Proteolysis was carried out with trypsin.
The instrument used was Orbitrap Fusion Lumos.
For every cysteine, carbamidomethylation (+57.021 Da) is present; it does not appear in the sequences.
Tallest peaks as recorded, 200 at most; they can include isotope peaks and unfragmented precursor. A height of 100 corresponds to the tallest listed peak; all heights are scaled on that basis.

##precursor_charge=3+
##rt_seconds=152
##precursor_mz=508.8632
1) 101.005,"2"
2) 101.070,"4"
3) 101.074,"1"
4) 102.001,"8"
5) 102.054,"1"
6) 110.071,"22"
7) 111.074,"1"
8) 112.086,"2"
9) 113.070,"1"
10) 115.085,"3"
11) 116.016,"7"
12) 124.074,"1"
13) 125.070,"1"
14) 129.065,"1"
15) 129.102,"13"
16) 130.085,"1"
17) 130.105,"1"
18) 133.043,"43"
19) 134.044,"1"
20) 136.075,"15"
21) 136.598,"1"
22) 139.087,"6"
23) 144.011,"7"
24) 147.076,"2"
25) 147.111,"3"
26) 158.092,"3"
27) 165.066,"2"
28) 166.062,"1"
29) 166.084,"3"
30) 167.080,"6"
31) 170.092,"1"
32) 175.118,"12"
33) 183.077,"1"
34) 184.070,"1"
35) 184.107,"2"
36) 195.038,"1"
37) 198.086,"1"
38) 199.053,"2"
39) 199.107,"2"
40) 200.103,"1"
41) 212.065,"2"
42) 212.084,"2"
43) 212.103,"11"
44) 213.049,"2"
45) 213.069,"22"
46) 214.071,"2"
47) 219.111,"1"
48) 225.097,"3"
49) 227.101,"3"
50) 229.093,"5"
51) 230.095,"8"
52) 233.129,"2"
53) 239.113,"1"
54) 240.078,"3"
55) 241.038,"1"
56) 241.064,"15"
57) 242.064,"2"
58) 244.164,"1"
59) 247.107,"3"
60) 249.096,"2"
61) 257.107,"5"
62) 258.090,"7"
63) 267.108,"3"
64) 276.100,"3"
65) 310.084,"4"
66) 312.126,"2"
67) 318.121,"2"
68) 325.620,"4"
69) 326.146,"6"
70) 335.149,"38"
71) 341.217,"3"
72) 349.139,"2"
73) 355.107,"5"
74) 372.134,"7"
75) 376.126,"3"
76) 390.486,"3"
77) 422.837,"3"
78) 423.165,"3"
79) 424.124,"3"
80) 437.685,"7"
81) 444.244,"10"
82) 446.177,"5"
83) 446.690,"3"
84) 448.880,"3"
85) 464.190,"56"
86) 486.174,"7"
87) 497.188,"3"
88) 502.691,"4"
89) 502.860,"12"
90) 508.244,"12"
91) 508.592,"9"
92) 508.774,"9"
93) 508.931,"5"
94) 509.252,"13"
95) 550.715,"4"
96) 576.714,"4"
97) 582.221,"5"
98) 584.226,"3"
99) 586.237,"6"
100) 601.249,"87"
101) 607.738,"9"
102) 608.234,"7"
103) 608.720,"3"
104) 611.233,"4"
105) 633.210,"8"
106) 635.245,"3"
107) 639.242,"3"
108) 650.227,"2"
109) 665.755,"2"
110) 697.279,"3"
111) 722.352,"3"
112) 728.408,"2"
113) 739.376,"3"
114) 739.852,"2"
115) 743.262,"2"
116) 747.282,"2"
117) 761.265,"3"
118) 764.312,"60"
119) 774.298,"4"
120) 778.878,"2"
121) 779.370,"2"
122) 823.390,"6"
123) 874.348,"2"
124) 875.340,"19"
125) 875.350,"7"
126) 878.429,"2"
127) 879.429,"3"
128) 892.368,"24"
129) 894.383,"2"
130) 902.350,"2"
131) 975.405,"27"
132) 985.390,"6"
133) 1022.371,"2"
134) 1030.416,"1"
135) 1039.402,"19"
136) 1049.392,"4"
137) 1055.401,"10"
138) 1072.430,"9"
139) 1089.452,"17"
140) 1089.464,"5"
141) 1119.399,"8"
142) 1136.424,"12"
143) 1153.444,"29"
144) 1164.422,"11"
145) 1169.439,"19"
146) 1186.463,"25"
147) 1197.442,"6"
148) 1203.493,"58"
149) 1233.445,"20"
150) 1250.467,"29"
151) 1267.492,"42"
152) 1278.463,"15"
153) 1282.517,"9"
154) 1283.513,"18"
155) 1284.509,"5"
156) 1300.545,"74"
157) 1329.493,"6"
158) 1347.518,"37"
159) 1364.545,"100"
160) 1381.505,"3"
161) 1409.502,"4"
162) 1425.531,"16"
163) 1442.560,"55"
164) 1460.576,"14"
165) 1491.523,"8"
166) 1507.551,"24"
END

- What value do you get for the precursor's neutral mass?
  The expression (m/z − 1.00728) × 3 evaluates to 1523.568 Da.

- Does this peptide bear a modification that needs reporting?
  Yes, this peptide carries oxidation on M5.

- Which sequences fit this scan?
  1. CPNNM(+15.99)QYHECR	near certain, 99%

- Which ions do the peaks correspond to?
  101.070  imm Q
102.054  imm E
110.071  imm H
111.074  imm H isotope
112.086  imm R-NH3
133.043  a1
134.044  a1 isotope
136.075  imm Y
158.092  y1-NH3
175.118  y1
184.107  internal PN-CO
212.103  internal PN
229.093  internal NN
230.095  a2
239.113  internal HE-CO
240.078  b2-H2O
249.096  internal HE-H2O
258.090  b2
267.108  internal HE
276.100  internal M(+15.99)Q
318.121  y2-NH3
326.146  internal PNN
335.149  y2
355.107  b3-NH3
372.134  b3
376.126  internal NNM(+15.99)
437.685  y6-H2O++
446.177  y3-H2O
446.690  y6++
464.190  y3
486.174  b4
502.860  precursor-H2O+++
584.226  y4-NH3
601.249  y4
633.210  b5
743.262  b6-H2O
747.282  y5-NH3
761.265  b6
764.312  y5
875.350  y6-NH3
892.368  y6
975.405  y7-CH4SO
1022.371  y7-NH3
1039.402  y7
1089.452  y8-CH4SO
1136.424  y8-NH3
1153.444  y8
1203.493  y9-CH4SO
1250.467  y9-NH3
1267.492  y9
1300.545  y10-CH4SO
1347.518  y10-NH3
1364.545  y10

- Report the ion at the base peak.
  The identity of the m/z 1364.545 peak is y10: the last 10 residues (PNNMQYHECR), charge 1+.